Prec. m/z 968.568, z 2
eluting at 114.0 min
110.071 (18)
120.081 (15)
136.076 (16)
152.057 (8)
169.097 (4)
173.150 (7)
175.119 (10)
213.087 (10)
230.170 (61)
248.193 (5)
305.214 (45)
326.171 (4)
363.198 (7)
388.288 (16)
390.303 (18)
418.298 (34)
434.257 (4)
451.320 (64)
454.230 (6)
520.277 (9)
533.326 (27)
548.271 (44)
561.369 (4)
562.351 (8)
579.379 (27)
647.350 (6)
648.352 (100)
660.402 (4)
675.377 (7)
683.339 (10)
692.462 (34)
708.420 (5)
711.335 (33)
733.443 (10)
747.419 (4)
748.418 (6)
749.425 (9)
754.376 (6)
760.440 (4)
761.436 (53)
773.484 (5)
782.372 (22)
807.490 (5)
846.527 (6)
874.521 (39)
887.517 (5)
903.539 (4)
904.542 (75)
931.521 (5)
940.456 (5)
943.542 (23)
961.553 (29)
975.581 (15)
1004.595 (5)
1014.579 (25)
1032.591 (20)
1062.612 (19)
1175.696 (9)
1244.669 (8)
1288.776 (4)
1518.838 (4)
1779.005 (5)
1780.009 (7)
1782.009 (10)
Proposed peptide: [TMTpro]-IDDILSAPDLQK[TMTpro] (secure)
Mods: a TMTpro tag on the N-terminus and a TMTpro tag on K12
Chemical formula: C74[13C]14H148N16[15N]4O27
Monoisotopic mass: 1935.1174 Da
Bond coverage: 11 of 11
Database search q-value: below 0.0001
Protein match: Armadillo repeat-containing X-linked protein 1 (ARMCX1, Q9P291)
Residues: 198-209
Organism: Homo sapiens
Precursor neutral mass: 1935.121 Da
Order not shown by the fragments: none
Peak annotations:
169.10: internal AP
213.09: internal PD
305.21: tag ion
326.17: internal PDL
390.30: a1+
418.30: b1+
451.32: y1+
454.23: internal PDLQ
533.33: b2+
561.37: y2-H2O+
562.35: y2-NH3+
579.38: y2+
648.35: b3+
692.46: y3+
733.44: a4+
761.44: b4+
807.49: y4+
846.53: a5+
874.52: b5+
887.52: y5-NH3+
904.54: y5+
943.54: b6-H2O+
961.55: b6+
975.58: y6+
1004.60: a7+
1014.58: b7-H2O+
1032.59: b7+
1062.61: y7+
1175.70: y8+
1244.67: b9+
1288.78: y9+
1518.84: y11+

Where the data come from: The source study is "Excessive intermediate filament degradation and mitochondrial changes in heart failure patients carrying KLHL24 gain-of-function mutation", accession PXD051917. The sample derives from Homo sapiens. Protein digestion was performed with trypsin. Fragment spectra were generated by HCD and measured on Orbitrap Exploris 480.